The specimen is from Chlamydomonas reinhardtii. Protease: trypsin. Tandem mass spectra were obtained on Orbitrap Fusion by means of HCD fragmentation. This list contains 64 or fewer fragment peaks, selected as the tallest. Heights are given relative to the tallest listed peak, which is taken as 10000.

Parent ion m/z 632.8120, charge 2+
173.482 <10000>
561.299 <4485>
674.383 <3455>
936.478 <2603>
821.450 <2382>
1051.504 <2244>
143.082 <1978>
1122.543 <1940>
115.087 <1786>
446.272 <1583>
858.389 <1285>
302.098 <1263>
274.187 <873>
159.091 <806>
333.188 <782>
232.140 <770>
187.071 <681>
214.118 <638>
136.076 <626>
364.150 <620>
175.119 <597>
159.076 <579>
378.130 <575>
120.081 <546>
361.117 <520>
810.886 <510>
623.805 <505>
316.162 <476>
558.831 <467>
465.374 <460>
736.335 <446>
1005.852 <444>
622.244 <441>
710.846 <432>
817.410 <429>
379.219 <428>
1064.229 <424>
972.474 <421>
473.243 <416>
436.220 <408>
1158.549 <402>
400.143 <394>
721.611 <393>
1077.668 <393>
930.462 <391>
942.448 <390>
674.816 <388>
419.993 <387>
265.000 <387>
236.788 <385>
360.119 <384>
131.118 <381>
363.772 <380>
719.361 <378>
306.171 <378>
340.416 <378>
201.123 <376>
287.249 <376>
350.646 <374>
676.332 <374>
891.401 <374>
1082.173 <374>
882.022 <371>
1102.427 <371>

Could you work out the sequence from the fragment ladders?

Precursor: m/z 632.8120; charge: 2+; neutral mass: 1263.609 Da.

Here is the y series, read from the C-terminus and starting from water plus a proton (19.018):
y1 175.119: +156.101 = R
y2 232.140: +57.021 = G
y3 333.188: +101.048 = T
y4 446.272: +113.084 = L/I
y5 561.299: +115.027 = D
y6 674.383: +113.084 = L/I
y7 821.450: +147.067 = F
y8 936.478: +115.028 = D
y9 1051.504: +115.026 = D
y10 1122.543: +71.039 = A
The last y ion falls 142.07 short of MH+, which corresponds to maybe A + A

The b ions, taken from the N-terminus, build up from a proton (1.007):
b2 143.082: +142.075 = maybe A + A
b3 214.118: +71.036 = A

The steps fix {142.075}ADDFLDLTGR, where a mass stands for residues that they leave open. L = Leu or Ile.

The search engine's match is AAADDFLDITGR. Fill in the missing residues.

The gap of 142.075 is AA, calculated 142.074.
Peptide mass: 1263.610 Da (calculated).

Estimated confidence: 0.99
Fragment ions: 175.119 = y1 | 232.140 = y2 | 333.188 = y3 | 446.272 = y4 | 561.299 = y5 | 674.383 = y6 | 821.450 = y7 | 936.478 = y8 | 1051.504 = y9 | 1122.543 = y10 | 143.082 = b2 | 214.118 = b3 | 316.162 = y3-17 | 115.087 = a2 | 623.805 = precursor-18^2 | 159.076 = internal-TG | 187.071 = internal-AD | 302.098 = internal-ADD | 378.130 = internal-DDF | 120.081 = imm F